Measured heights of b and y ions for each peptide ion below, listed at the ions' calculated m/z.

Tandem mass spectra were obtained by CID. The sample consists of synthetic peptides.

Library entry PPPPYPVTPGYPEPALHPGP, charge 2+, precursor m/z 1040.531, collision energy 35
389.218/0.03 (b4)
407.204/0.02 (y4)
552.282/0.03 (b5)
688.378/0.11 (y7)
748.403/0.03 (b7)
846.425/0.01 (y16(2+))
849.451/0.07 (b8)
894.951/0.02 (y17(2+))
905.962/0.76 (b17(2+))
914.473/0.07 (y9)
943.478/1.00 (y18(2+))
954.488/0.05 (b18(2+))
982.999/0.17 (b19(2+))
992.004/0.26 (y19(2+))
1003.525/0.01 (b10)
1166.588/0.14 (b11)
1231.611/0.08 (y12)
1332.658/0.02 (y13)
1392.683/0.16 (b13)
1528.779/0.05 (y15)
1560.773/0.03 (b15)
1673.857/0.19 (b16)
1810.916/0.08 (b17)
1885.948/0.03 (y18)

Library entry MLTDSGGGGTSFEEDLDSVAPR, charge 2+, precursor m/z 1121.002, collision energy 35
343.209/0.69 (y3)
346.180/0.01 (b3)
442.277/0.15 (y4)
461.206/0.06 (b4)
529.309/0.96 (y5)
548.238/0.07 (b5)
605.260/0.08 (b6)
644.336/0.63 (y6)
662.281/0.07 (b7)
682.820/0.02 (y12(2+))
719.303/0.08 (b8)
757.420/0.41 (y7)
776.324/0.05 (b9)
790.365/0.03 (y15(2+))
818.876/0.03 (y16(2+))
847.387/0.03 (y17(2+))
872.447/0.68 (y8)
877.372/0.19 (b10)
890.903/0.25 (y18(2+))
948.416/0.16 (y19(2+))
964.404/0.35 (b11)
998.940/0.62 (y20(2+))
1001.490/0.65 (y9)
1055.482/0.08 (y21(2+))
1111.472/0.35 (b12)
1130.532/0.46 (y10)
1240.515/0.35 (b13)
1277.601/0.70 (y11)
1364.633/1.00 (y12)
1369.558/0.22 (b14)
1465.681/0.34 (y13)
1484.585/0.27 (b15)
1522.702/0.48 (y14)
1579.724/0.74 (y15)
1597.669/0.21 (b16)
1636.745/0.56 (y16)
1693.766/0.49 (y17)
1712.696/0.45 (b17)
1780.798/0.26 (y18)
1799.728/0.07 (b18)
1895.825/0.09 (y19)
1898.796/0.55 (b19)
1969.833/0.57 (b20)
1996.873/0.05 (y20)

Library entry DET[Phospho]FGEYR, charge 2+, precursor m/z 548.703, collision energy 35
175.119/0.03 (y1)
245.077/0.27 (b2)
336.161/0.01 (y5(2+))
338.182/0.41 (y2)
426.091/0.27 (b3)
426.668/0.03 (y6(2+))
467.225/0.11 (y3)
491.189/0.42 (y7(2+))
524.246/1.00 (y4)
573.159/0.05 (b4)
630.181/0.02 (b5)
671.315/0.35 (y5)
759.223/0.05 (b6)
852.329/0.50 (y6)
922.287/0.01 (b7)

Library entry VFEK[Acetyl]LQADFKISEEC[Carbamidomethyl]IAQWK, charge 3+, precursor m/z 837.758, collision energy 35
247.144/0.03 (b2)
333.192/0.15 (y2)
376.187/0.05 (b3)
403.205/0.01 (y6(2+))
429.740/0.02 (b7(2+))
461.251/0.17 (y3)
532.288/0.24 (y4)
546.292/0.15 (b4)
560.787/0.05 (b9(2+))
575.763/0.06 (y9(2+))
624.835/0.07 (b10(2+))
632.306/0.04 (y10(2+))
645.372/0.14 (y5)
659.376/0.23 (b5)
681.377/0.10 (b11(2+))
696.353/0.14 (y11(2+))
724.893/0.10 (b12(2+))
769.887/0.32 (y12(2+))
787.435/0.20 (b6)
789.414/0.08 (b13(2+))
805.403/0.32 (y6)
827.401/0.20 (y13(2+))
853.935/0.04 (b14(2+))
858.472/0.12 (b7)
862.919/0.43 (y14(2+))
926.949/0.72 (y15(2+))
933.951/0.06 (b15(2+))
934.445/0.24 (y7)
973.499/0.10 (b8)
983.491/0.75 (y16(2+))
990.493/0.15 (b16(2+))
1026.011/0.35 (b17(2+))
1063.488/0.16 (y8)
1068.543/0.43 (y17(2+))
1090.041/0.33 (b18(2+))
1120.567/0.13 (b9)
1133.065/1.00 (y18(2+))
1150.520/0.37 (y9)
1183.080/0.29 (b19(2+))
1206.599/0.08 (y19(2+))
1248.662/0.06 (b10)
1263.604/0.10 (y10)
1361.746/0.07 (b11)
1391.699/0.04 (y11)
1448.778/0.02 (b12)
1538.767/0.01 (y12)
1706.864/0.02 (b14)

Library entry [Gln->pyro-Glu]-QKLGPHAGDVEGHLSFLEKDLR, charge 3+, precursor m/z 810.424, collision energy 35
288.203/0.26 (y2)
353.218/0.01 (b3)
403.230/0.01 (y3)
410.240/0.01 (b4)
531.325/0.03 (y4)
560.822/0.02 (y9(2+))
629.351/0.02 (y10(2+))
644.352/0.04 (b6)
655.318/0.14 (b13(2+))
657.862/0.07 (y11(2+))
660.367/0.06 (y5)
711.860/0.17 (b14(2+))
715.389/0.06 (b7)
722.383/0.01 (y12(2+))
755.376/0.06 (b15(2+))
772.410/0.13 (b8)
773.452/0.08 (y6)
828.910/0.03 (b16(2+))
829.431/0.01 (y14(2+))
857.942/0.07 (y15(2+))
885.452/0.07 (b17(2+))
887.437/0.08 (b9)
893.460/0.09 (y16(2+))
920.520/0.06 (y7)
949.973/0.05 (b18(2+))
961.990/0.20 (y17(2+))
986.505/0.02 (b10)
1007.552/0.21 (y8)
1010.516/0.07 (y18(2+))
1014.021/0.06 (b19(2+))
1039.027/0.04 (y19(2+))
1071.534/1.00 (b20(2+))
1095.569/0.02 (y20(2+))
1115.548/0.06 (b11)
1120.636/0.08 (y9)
1128.076/0.03 (b21(2+))
1172.569/0.03 (b12)
1309.628/0.02 (b13)

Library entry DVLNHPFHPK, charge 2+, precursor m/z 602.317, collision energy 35
215.103/0.14 (b2)
244.166/0.40 (y2)
313.176/0.02 (y5(2+))
328.187/0.05 (b3)
381.224/0.20 (y3)
412.208/0.03 (b7(2+))
438.727/0.20 (y7(2+))
442.230/0.12 (b4)
480.738/0.27 (b8(2+))
495.269/0.50 (y8(2+))
528.293/0.09 (y4)
529.264/0.15 (b9(2+))
544.804/0.89 (y9(2+))
579.289/0.69 (b5)
625.346/0.97 (y5)
676.341/0.09 (b6)
762.405/0.39 (y6)
823.410/0.22 (b7)
876.448/0.23 (y7)
960.469/1.00 (b8)
989.532/0.08 (y8)
1057.521/0.09 (b9)

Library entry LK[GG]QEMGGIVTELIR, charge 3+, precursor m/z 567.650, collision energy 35
175.119/0.06 (y1)
201.147/0.06 (y3(2+))
242.648/0.01 (b3(2+))
288.203/0.29 (y2)
316.192/0.06 (y5(2+))
356.229/0.20 (b2)
365.727/0.34 (y6(2+))
372.689/0.03 (b5(2+))
401.287/0.22 (y3)
422.269/0.06 (y7(2+))
429.711/0.04 (b7(2+))
450.779/0.04 (y8(2+))
479.290/0.05 (y9(2+))
484.288/0.05 (b3)
486.253/0.41 (b8(2+))
530.330/0.45 (y4)
535.787/0.80 (b9(2+))
586.311/0.33 (b10(2+))
613.330/0.06 (b4)
631.377/1.00 (y5)
650.832/0.11 (b11(2+))
673.361/0.05 (y12(2+))
707.374/0.23 (b12(2+))
730.446/0.89 (y6)
744.371/0.09 (b5)
763.916/0.34 (b13(2+))
794.430/0.05 (y13(2+))
801.392/0.07 (b6)
843.530/0.05 (y7)
858.414/0.18 (b7)
900.551/0.02 (y8)
957.573/0.04 (y9)
971.498/0.21 (b8)
1070.566/0.03 (b9)
1171.614/0.01 (b10)

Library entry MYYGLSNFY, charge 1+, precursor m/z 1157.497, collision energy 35
458.174/0.01 (b3)
515.196/0.02 (b4)
530.225/0.02 (y4)
628.280/0.10 (b5)
643.309/0.02 (y5)
700.330/0.08 (y6)
715.312/0.06 (b6)
829.355/0.12 (b7)
863.393/0.40 (y7)
976.423/1.00 (b8)
1026.457/0.01 (y8)

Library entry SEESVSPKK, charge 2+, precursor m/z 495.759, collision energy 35
147.113/0.06 (y1)
217.082/0.47 (b2)
230.150/0.01 (y4(2+))
275.208/0.05 (y2)
323.200/0.02 (y6(2+))
346.124/0.18 (b3)
372.261/0.27 (y3)
387.721/0.23 (y7(2+))
422.706/0.06 (b8(2+))
433.157/0.10 (b4)
452.243/0.16 (y8(2+))
459.293/0.64 (y4)
532.225/0.05 (b5)
558.361/0.24 (y5)
619.257/0.11 (b6)
645.393/0.61 (y6)
716.310/0.03 (b7)
774.436/1.00 (y7)
844.405/0.09 (b8)

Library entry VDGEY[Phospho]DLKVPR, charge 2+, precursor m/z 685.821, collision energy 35
272.124/0.33 (b3)
371.240/0.19 (y3)
401.167/0.02 (b4)
485.742/0.07 (y7(2+))
499.335/0.12 (y4)
500.705/0.02 (b8(2+))
550.263/0.02 (y8(2+))
578.774/1.00 (y9(2+))
612.419/0.13 (y5)
636.287/0.30 (y10(2+))
644.196/0.02 (b5)
727.446/0.07 (y6)
759.223/0.06 (b6)
872.307/0.07 (b7)
970.476/0.13 (y7)
1000.402/0.08 (b8)
1099.471/0.24 (b9)
1156.540/0.04 (y9)

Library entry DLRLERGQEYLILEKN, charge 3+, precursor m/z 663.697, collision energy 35
261.156/0.06 (y2)
390.198/0.02 (y3)
484.767/0.04 (b8(2+))
503.282/0.04 (y4)
549.289/0.09 (b9(2+))
616.366/0.04 (y5)
627.346/0.04 (b5)
630.820/0.08 (b10(2+))
687.362/0.30 (b11(2+))
729.451/0.02 (y6)
743.904/0.47 (b12(2+))
800.446/0.92 (b13(2+))
802.936/0.06 (y13(2+))
864.968/1.00 (b14(2+))
880.986/0.04 (y14(2+))
929.015/0.55 (b15(2+))

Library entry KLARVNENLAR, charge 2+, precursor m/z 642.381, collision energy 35
242.186/0.05 (b2)
246.156/0.05 (y2)
284.700/0.03 (b5(2+))
301.666/0.03 (y5(2+))
313.223/0.03 (b3)
341.722/0.06 (b6(2+))
359.240/0.09 (y3)
406.243/0.01 (b7(2+))
463.264/0.12 (b8(2+))
469.325/0.24 (b4)
473.283/1.00 (y4)
486.273/0.13 (y8(2+))
519.806/0.24 (b9(2+))
521.791/0.19 (y9(2+))
555.325/0.32 (b10(2+))
568.393/0.19 (b5)
578.333/0.90 (y10(2+))
602.326/0.19 (y5)
682.436/0.19 (b6)
716.369/0.28 (y6)
811.478/0.99 (b7)
815.437/0.67 (y7)
925.521/0.19 (b8)
971.538/0.03 (y8)
1038.605/0.18 (b9)
1042.575/0.05 (y9)
1109.643/0.95 (b10)
1155.659/0.15 (y10)